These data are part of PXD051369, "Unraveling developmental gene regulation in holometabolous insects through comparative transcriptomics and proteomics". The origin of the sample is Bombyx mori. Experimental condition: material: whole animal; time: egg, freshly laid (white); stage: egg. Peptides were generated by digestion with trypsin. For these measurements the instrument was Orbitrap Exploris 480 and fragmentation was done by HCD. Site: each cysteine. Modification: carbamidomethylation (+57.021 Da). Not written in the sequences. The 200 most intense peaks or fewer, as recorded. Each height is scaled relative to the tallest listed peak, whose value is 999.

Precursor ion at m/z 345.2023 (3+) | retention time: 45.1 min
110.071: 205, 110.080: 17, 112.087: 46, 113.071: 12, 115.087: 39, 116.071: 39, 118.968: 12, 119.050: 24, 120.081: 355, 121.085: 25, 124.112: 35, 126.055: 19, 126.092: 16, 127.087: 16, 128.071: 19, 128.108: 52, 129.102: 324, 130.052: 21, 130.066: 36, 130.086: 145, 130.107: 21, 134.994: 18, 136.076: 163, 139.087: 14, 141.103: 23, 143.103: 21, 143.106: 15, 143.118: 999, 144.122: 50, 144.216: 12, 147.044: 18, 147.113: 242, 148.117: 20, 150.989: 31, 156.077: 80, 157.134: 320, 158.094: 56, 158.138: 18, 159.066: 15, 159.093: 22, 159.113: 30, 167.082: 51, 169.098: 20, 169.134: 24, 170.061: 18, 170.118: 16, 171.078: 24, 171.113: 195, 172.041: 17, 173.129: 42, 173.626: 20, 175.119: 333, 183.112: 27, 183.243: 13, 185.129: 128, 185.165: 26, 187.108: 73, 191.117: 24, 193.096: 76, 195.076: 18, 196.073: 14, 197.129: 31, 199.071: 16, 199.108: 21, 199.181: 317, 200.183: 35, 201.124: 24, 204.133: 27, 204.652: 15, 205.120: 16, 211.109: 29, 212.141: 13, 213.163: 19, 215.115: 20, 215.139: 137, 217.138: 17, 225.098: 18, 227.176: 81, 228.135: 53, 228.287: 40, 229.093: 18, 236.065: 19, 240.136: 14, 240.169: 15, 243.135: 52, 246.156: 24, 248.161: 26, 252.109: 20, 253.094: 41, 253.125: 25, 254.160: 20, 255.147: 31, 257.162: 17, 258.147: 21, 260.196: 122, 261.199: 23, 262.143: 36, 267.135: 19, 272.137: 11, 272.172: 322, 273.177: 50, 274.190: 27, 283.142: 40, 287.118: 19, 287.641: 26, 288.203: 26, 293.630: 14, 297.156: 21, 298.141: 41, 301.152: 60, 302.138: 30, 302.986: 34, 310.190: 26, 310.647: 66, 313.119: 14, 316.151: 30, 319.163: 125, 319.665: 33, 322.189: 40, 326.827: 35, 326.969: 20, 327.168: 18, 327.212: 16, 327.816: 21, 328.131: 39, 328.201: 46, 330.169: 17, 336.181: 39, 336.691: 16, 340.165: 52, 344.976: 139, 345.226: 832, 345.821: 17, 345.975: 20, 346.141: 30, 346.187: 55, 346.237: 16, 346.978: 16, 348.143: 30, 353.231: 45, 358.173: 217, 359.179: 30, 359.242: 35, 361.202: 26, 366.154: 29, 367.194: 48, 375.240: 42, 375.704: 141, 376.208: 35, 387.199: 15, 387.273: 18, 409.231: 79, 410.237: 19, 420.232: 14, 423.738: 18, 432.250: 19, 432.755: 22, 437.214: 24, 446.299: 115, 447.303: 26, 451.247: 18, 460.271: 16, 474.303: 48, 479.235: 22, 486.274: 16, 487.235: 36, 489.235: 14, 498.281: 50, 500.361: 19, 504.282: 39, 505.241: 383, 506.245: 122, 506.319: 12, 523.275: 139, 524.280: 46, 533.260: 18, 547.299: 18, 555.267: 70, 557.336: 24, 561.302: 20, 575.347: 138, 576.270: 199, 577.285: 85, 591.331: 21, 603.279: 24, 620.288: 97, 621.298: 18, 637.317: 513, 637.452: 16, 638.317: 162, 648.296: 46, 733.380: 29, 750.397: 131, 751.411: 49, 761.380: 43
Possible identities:
1. GLLLNNHPR: very high, 99%
PTMs: none
Theoretical neutral mass: 1032.5829 Da
Mass error: +2.1 ppm
Protein match: 2-hydroxyacyl-CoA lyase (692884, Q2F5Z5)
Residues: 422-430
Order not shown by the fragments: G1-L2
Fragment matches: 110.071 immonium H, 112.087 immonium R-NH3, 143.118 a2, 144.122 a2 isotope, 158.094 y1-NH3, 171.113 b2, 175.119 y1, 205.120 y3 2+, 254.160 y2-H2O, 255.147 y2-NH3, 262.143 y4 2+, 272.172 y2, 273.177 y2 isotope, 310.647 y5-NH3 2+, 319.163 y5 2+, 319.665 y5 2+ isotope, 366.154 int. NNH, 367.194 y6-NH3 2+, 375.704 y6 2+, 376.208 y6 2+ isotope, 409.231 y3, 410.237 y3 isotope, 432.250 y7 2+, 479.235 int. LNNH, 523.275 y4, 524.280 y4 isotope, 620.288 y5-NH3, 637.317 y5, 638.317 y5 isotope, 733.380 y6-NH3, 750.397 y6